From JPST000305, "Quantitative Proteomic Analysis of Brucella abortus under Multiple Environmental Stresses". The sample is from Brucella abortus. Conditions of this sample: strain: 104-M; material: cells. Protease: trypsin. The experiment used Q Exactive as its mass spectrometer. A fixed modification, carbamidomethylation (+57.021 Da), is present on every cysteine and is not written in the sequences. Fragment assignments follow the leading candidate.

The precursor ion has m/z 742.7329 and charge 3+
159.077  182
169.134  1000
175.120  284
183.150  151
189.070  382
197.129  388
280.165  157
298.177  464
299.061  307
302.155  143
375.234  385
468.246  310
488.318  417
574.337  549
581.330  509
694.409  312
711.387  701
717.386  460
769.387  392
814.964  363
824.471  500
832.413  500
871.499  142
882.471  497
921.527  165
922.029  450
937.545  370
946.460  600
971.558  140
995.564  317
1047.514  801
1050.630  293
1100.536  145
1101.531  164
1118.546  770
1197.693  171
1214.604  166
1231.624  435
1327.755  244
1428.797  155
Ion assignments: 175.120 = y1 | 189.070 = b2 | 302.155 = b3 | 375.234 = y3 | 468.246 = int PIEQ | 488.318 = y4 | 581.330 = int PIEQL | 694.409 = int PIEQLI | 717.386 = y6 | 769.387 = b7 | 832.413 = y7 | 882.471 = b8 | 946.460 = y8 | 995.564 = b9 | 1047.514 = y9 | 1100.536 = y10-H2O | 1101.531 = y10-NH3 | 1118.546 = y10 | 1214.604 = y11-NH3 | 1231.624 = y11
Call: MGLPIEQLIIATNDNDILSR [0.99]
Modified residues: none
Elemental formula: C96H164N26O32S
Precursor mass error: +1.9 ppm
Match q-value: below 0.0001
Source protein: Threonine synthase (thrC, Q57EN7)
Residues: 269-288
Species: Brucella abortus
Precursor neutral mass: 2225.177 Da
Residues whose order the peaks leave open: M1-G2, P4-Q7, N15-D16, L18-S19